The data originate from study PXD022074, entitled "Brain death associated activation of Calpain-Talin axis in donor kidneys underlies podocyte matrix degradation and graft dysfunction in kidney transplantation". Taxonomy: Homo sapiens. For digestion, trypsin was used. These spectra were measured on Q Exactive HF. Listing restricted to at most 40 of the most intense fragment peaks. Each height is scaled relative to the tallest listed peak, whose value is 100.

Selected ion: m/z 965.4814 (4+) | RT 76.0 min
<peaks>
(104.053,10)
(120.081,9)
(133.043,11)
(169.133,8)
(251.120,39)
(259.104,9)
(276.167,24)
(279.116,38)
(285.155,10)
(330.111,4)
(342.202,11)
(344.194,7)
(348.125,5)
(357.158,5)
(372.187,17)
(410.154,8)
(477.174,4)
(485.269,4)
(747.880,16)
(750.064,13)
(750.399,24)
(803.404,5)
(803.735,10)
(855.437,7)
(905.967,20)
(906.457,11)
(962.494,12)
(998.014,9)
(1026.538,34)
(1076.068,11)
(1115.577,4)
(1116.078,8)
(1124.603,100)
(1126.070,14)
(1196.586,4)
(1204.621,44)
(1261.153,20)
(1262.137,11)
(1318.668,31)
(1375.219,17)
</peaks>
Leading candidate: MFMSELSGNIIDIC[Carbamidomethyl]PVGALTSKPYAFTARPWETR (prob. 0.90)
Modifications: carbamidomethylation on C14
Elemental formula: C173H268N44O50S3
Share of listed intensity explained: 90%
Bonds covered: 15 of 33
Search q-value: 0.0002
Source protein: NADH-ubiquinone oxidoreductase 75 kDa subunit, mitochondrial (NDUFS1, P28331)
Neutral mass: 3857.896 Da
Marked peaks:
<peaks>
(104.053,10) Imm-M
(120.081,9) Imm-F
(133.043,11) Imm-C(cam)
(169.133,8) ?
(251.120,39) a2
(259.104,9) SGN internal
(276.167,24) y2
(279.116,38) b2
(285.155,10) GNI internal
(330.111,4) MSE-H2O internal
(342.202,11) IID internal
(344.194,7) ?
(348.125,5) MSE internal
(357.158,5) C[Carbamidomethyl]PV internal
(372.187,17) LSGN internal
(410.154,8) b3
(477.174,4) ?
(485.269,4) ?
(747.880,16) y12^2+
(750.064,13) y20^3+
(750.399,24) y20^3+ M+1
(803.404,5) y21^3+
(803.735,10) y21^3+ M+1
(855.437,7) y14^2+
(905.967,20) y15^2+
(906.457,11) ?
(962.494,12) y16^2+
(998.014,9) y17^2+
(1026.538,34) y18^2+
(1076.068,11) y19^2+
(1115.577,4) y20-H2O^2+
(1116.078,8) y20-NH3^2+
(1124.603,100) y20^2+
(1126.070,14) ?
(1196.586,4) ?
(1204.621,44) y21^2+
(1261.153,20) y22^2+
(1262.137,11) ?
(1318.668,31) y23^2+
(1375.219,17) y24^2+
</peaks>